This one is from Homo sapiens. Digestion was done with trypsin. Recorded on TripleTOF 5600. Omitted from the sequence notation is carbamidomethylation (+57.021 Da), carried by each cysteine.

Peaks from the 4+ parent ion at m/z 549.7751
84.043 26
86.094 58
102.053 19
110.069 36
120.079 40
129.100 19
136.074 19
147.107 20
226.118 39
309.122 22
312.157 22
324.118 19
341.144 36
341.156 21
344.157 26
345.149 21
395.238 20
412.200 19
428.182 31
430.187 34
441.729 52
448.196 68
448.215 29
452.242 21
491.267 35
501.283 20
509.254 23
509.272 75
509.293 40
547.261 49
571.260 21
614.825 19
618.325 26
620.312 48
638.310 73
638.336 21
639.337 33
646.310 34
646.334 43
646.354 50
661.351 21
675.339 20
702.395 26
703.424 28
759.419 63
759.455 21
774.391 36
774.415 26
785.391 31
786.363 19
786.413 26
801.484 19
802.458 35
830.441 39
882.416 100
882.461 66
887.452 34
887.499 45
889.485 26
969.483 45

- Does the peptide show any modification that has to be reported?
  No modifications to list.

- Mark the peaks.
  452.24 [y4] | 509.27 [y5] | 638.31 [y6] | 785.39 [y7] | 441.73 [y8(2+)] | 969.48 [y9] | 448.20 [b3] | 547.26 [b4] | 646.33 [b5] | 759.42 [b6] | 830.44 [b7] | 491.27 [y5-H2O] | 620.31 [y6-H2O] | 646.31 [y12-H2O(2+)] | 430.19 [b3-H2O] | 802.46 [a7] | 226.12 [PQ internal] | 341.14 [PQD internal] | 84.04 [imm. E-H2O] | 86.09 [imm. L/I] | 102.05 [imm. E] | 110.07 [imm. H] | 120.08 [imm. F] | 136.07 [imm. Y]

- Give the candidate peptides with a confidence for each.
  YFHVVIAGPQDSPFEGGTFK
Confidence: confident, 99%
Next best: none close

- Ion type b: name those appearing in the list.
  b3, b4, b5, b6 and b7.